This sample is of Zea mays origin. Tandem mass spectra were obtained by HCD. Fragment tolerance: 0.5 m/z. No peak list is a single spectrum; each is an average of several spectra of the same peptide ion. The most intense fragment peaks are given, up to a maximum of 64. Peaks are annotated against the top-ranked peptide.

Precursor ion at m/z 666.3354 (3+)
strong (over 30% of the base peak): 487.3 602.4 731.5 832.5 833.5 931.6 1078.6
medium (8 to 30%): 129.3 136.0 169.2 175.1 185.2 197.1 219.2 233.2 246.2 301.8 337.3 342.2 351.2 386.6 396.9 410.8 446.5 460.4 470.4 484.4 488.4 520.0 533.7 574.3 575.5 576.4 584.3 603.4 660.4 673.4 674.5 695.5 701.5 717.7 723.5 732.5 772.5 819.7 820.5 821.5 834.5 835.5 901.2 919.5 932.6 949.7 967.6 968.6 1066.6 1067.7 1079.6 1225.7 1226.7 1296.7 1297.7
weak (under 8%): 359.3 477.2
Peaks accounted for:
mz,ion
175.1,y1
246.2,y2
359.3,y3
487.3,y4
602.4,y5
301.8,y5²⁺
731.5,y6
832.5,y7
931.6,y8
1078.6,y9
1225.7,y10
1296.7,y11
717.7,y12²⁺
819.7,y14²⁺
901.2,y15²⁺
949.7,y16²⁺
197.1,b2
701.5,b6
351.2,b6²⁺
772.5,b7
919.5,b8
460.4,b8²⁺
1066.6,b9
470.4,y4-NH3
574.3,b10-H2O²⁺
169.2,a2
673.4,a6
660.4,p-H2O³⁺
136.0,Y immonium
488.4,y4+i
603.4,y5+i
732.5,y6+i
833.5,y7+i
932.6,y8+i
1067.7,b9+i
1079.6,y9+i
1226.7,y10+i
1297.7,y11+i
First choice: VPYGFHAFFVTEDQLAR
Reliability: near certain, 99%
PTMs: none
Chemical formula: C95H133N23O25
Intensity explained: 70%
Order not fixed by the main ion series: G4-F5